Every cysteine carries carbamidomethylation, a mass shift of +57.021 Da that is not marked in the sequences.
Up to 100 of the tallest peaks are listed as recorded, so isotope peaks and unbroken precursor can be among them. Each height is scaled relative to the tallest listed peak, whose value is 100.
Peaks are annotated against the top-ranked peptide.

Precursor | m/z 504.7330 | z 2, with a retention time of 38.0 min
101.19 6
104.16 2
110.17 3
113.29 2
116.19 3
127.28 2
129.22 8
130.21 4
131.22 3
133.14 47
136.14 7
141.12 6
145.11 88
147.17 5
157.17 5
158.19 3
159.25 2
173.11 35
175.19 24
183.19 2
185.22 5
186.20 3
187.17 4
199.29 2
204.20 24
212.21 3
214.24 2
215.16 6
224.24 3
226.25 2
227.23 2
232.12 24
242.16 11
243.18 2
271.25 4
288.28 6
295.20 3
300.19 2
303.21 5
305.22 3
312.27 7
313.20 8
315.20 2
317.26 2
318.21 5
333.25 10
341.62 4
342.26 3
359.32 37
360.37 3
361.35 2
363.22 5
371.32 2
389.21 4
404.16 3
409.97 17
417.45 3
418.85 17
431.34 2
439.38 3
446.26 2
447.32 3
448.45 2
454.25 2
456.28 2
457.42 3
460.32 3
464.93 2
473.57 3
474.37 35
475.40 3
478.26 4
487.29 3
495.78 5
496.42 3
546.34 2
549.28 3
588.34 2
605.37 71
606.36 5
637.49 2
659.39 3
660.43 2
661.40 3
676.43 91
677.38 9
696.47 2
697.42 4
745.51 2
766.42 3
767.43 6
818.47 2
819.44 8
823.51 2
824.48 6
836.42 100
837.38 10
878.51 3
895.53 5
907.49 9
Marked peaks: y1 +R at 175.19, y2 +I at 288.28, y3 +A at 359.32, y4 +D at 474.37, y5 +M at 605.37, y6 +A at 676.43, y7 +C at 836.42, y7++ at 418.85, y8 +A at 907.49, b2 +TA at 173.11, b3 +C at 333.25, b4 +A at 404.16, y1-H2O at 157.17, y2-NH3 at 271.25, y3-NH3 at 342.26, y5-NH3 at 588.34, y6-NH3 at 659.39, y7-H2O at 818.47, y7-NH3 at 819.44, y7-H2O++ at 409.97, b3-H2O at 315.20, a2 at 145.11, a3 at 305.22, imm. M at 104.16, y3 iso1 at 360.37, y4 iso1 at 475.40, y5 iso1 at 606.36, y6 iso1 at 677.38, y7 iso1 at 837.38
Assignment: TACAMDAIR
ID confidence: secure
Also possible: none
Modifications: only the fixed ones | Formula: C39H69N13O14S2 | Intensity explained: 64% | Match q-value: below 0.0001 | Measured neutral mass: 1007.451 Da

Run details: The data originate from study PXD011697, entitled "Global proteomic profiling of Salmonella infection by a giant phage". Species sampled: Salmonella phage SPN3US. Sample conditions: material: cells; medium: M9CA medium with glucose. Protease used: trypsin. The experiment used Orbitrap Fusion Lumos as its mass spectrometer. Fragment masses are of low resolution, good to about 0.5 m/z.